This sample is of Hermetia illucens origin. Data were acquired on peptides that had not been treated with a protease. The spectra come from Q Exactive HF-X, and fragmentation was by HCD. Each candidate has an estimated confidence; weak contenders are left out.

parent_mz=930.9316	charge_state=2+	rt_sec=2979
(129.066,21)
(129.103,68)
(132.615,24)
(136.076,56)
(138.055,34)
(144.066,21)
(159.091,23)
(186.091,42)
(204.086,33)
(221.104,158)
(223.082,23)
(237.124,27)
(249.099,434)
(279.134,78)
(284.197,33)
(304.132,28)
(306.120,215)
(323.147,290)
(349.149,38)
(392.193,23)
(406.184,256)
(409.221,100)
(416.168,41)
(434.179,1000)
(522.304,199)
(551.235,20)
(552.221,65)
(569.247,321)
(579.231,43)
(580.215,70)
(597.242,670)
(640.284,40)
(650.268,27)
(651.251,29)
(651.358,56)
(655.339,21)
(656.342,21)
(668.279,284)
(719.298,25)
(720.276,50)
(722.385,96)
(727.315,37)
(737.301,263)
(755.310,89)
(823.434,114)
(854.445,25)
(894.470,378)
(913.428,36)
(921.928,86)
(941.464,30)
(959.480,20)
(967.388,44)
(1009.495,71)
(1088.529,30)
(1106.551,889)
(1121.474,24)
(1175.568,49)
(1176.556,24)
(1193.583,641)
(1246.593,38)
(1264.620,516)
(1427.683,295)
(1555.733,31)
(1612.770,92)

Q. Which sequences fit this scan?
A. {"(-17.03)-QHGQYASPDATAEIRSF": 0.99}

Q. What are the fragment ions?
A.
  434.179 b(4)
  1106.551 y(10)
  597.242 b(5)
  1193.583 y(11)
  1264.620 y(12)
  249.099 b(2)
  894.470 y(8)
  569.247 a(5)
  1427.683 y(13)
  323.147 int HGQ
  668.279 b(6)
  737.301 b(7)-H2O
  406.184 a(4)
  306.120 b(3)
  522.304 y(4)
  221.104 a(2)
  823.434 y(7)
  409.221 y(3)
  722.385 y(6)
  1612.770 y(15)
  755.310 b(7)
  921.928 parent-H2O++
  1009.495 y(9)
  580.215 b(5)-NH3
  136.076 Imm-Y
  1175.568 y(11)-H2O
  967.388 b(9)
  579.231 b(5)-H2O
  416.168 b(4)-H2O
  640.284 a(6)
  349.149 int GQY
  727.315 a(7)
  1555.733 y(14)
  1088.529 y(10)-H2O
  651.251 b(6)-NH3
  650.268 b(6)-H2O
  1121.474 b(11)-H2O
  1176.556 y(11)-NH3
  392.193 y(3)-NH3

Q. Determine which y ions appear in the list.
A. y3, y4, y6, y7, y8, y9, y10, y11, y12, y13, y14 and y15.